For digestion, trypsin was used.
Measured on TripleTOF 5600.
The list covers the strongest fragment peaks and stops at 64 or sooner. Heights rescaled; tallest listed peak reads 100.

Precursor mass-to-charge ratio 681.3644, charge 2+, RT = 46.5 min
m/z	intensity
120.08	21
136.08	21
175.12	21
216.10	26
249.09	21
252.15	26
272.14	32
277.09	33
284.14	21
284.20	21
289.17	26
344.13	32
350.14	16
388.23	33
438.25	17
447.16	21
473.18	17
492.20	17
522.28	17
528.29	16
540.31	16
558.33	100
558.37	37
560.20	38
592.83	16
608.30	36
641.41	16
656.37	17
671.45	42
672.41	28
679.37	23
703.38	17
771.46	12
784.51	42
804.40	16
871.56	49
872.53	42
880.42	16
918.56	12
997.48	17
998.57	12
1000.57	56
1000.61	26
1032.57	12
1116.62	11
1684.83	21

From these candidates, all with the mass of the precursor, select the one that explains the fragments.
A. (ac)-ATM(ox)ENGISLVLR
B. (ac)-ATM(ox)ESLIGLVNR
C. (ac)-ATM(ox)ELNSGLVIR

B, which is (ac)-ATM(ox)ESLIGLVNR. In terms of matched b and y ions, the counts are 3 for A, 9 for B and 3 for C.

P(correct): 99%
Peak assignments: 175.12 [y1 +R] | 289.17 [y2 +N] | 388.23 [y3 +V] | 558.33 [y5 +GL] | 671.45 [y6 +I] | 784.51 [y7 +L] | 871.56 [y8 +S] | 1000.57 [y9 +E] | 804.40 [b7] | 272.14 [y2-NH3] | 344.13 [b3-H2O] | 473.18 [b4-H2O] | 560.20 [b5-H2O] | 249.09 [int TM(ox)] | 277.09 [int M(ox)E] | 284.20 [int LIG]